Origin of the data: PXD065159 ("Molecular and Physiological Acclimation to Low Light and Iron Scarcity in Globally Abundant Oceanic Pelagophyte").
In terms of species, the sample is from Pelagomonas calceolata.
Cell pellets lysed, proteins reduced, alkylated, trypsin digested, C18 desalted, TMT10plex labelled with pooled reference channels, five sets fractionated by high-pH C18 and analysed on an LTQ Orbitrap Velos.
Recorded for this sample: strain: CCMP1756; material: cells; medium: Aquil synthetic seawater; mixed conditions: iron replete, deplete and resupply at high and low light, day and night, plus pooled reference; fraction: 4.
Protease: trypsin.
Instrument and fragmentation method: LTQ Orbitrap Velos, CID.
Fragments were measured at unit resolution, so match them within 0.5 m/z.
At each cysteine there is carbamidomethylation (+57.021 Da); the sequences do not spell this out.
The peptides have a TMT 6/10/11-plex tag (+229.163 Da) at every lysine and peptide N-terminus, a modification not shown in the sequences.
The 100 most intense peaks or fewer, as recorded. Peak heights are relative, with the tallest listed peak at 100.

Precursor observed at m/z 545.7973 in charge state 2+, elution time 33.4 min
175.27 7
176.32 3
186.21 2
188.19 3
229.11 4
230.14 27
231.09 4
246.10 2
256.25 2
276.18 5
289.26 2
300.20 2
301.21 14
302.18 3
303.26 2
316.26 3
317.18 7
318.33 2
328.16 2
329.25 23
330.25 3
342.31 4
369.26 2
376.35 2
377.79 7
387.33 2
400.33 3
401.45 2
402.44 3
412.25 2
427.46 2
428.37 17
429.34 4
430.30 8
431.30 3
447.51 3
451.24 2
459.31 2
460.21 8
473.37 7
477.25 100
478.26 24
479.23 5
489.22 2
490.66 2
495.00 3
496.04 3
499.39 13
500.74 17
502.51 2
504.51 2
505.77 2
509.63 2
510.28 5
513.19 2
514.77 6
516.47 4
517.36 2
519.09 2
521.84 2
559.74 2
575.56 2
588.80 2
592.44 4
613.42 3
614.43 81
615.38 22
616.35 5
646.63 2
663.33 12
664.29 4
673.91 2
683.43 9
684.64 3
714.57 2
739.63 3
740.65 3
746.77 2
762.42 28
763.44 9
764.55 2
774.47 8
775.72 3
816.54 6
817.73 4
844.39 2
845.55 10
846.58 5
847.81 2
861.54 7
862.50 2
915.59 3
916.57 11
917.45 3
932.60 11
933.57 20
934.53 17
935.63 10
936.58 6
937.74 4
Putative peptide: VVADCAAR
Confidence: 99%
Modifications: only the fixed ones | Theoretical neutral mass: 1089.5804 Da | Precursor error: -0.3 ppm | Precursor neutral mass: 1089.580 Da | Residues whose order the peaks leave open: none
Fragment assignments:
| m/z | ion |
|---|---|
| 175.27 | y1 |
| 301.21 | a1 |
| 317.18 | y3 |
| 329.25 | b1 |
| 400.33 | a2 |
| 428.37 | b2 |
| 429.34 | b2 13C |
| 460.21 | y4-NH3 |
| 477.25 | y4 |
| 478.26 | y4 13C |
| 499.39 | b3 |
| 614.43 | b4 |
| 615.38 | b4 13C |
| 663.33 | y6 |
| 664.29 | y6 13C |
| 762.42 | y7 |
| 763.44 | y7 13C |
| 774.47 | b5 |
| 845.55 | b6 |
| 846.58 | b6 13C |
| 916.57 | b7 |
| 917.45 | b7 13C |